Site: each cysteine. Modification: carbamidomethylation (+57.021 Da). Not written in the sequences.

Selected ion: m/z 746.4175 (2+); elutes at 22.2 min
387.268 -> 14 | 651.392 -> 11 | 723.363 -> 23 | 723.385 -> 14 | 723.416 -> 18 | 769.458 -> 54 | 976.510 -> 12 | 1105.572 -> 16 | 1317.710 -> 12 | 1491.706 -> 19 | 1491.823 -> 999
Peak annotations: 387.27 [y3 +VLR] | 769.46 [y7] | 723.39 [b7] | 976.51 [b10 +PVG] | 1105.57 [b11 +E] | 1317.71 [b13 +VL] | 1491.82 [parent]
Proposed peptide: [-17.0265]-QVAGLRDPVGEVLR
Assignment confidence: 90%
Close rivals: nothing close
PTMs: cyclisation to pyroglutamate on the N-terminus | Elemental formula: C65H110N20O20 | Calculated mass: 1490.8205 Da | Intensity explained: 94% | Neutral mass: 1490.820 Da | Residues whose order the peaks leave open: Q1-D7, P8-G10, V12-L13

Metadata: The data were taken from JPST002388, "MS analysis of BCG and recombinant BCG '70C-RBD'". Protein cleavage by trypsin. Acquisition was done on TripleTOF 5600.